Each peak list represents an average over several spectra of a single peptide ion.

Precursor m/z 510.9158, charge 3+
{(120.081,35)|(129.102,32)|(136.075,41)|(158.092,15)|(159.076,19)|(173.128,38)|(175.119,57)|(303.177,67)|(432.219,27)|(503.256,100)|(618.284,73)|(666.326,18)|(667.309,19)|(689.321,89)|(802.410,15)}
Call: C(+57.02)ANLQAAIADAEQR
Certainty: 99%
Formula: C61H103N21O23S; Intensity explained: 69%; Bond coverage: 7 of 13
Annotation:
ion	m/z
y4	503.26
y6	689.32
y5	618.28
y2	303.18
y1	175.12
y3	432.22
y7	802.41
y1-NH3	158.09

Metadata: Species sampled: Homo sapiens. Ion dissociation was performed by HCD.